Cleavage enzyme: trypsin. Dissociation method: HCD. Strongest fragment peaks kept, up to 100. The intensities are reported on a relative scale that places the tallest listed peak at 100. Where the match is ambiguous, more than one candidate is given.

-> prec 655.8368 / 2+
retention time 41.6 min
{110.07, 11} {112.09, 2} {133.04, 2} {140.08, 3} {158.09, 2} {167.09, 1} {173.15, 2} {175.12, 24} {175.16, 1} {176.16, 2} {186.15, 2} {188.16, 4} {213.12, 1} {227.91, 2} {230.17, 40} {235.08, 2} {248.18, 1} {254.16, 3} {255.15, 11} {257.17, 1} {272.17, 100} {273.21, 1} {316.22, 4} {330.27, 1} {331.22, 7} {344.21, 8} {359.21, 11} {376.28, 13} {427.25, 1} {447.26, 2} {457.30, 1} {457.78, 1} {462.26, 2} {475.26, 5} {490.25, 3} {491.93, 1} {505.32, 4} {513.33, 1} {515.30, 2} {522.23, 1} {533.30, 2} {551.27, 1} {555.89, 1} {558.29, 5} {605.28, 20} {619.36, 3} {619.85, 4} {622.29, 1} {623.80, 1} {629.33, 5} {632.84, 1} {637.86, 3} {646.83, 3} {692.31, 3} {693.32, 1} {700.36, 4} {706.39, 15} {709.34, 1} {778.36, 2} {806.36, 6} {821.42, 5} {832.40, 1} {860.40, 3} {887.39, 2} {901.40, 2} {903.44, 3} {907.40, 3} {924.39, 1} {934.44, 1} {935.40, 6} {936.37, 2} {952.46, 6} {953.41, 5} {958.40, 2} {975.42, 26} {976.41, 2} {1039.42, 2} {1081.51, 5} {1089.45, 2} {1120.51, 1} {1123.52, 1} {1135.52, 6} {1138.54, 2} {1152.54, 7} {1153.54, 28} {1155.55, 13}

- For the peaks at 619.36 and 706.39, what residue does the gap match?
  The difference is 87.03, which corresponds to serine (S), residue mass 87.03.

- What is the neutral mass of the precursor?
  Mass (neutral) 1309.659 Da, computed as (m/z − 1.00728) × 2.

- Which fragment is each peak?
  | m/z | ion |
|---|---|
| 230.17 | whole tag |
| 331.22 | a_1 |
| 359.21 | b_1 |
| 376.28 | y_1 |
| 462.26 | a_2 |
| 490.25 | b_2 |
| 505.32 | y_2 |
| 605.28 | b_3 |
| 619.36 | y_3 |
| 646.83 | precursor-H2O 2+ |
| 692.31 | b_4 |
| 706.39 | y_4 |
| 778.36 | a_5 |
| 806.36 | b_5 |
| 821.42 | y_5 |
| 907.40 | a_6 |
| 934.44 | y_6-H2O |
| 935.40 | b_6 |
| 952.46 | y_6 |

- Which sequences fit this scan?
  (+229.16)-EMDSNEK(+229.16), 0.99

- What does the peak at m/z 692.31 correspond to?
  m/z 692.31 corresponds to b_4, i.e. the first 4 residues (EMDS), charge 1+.

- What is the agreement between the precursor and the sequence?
  The error is +0.1 ppm, given a calculated m/z of 655.8368.

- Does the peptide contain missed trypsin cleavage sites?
  No, none.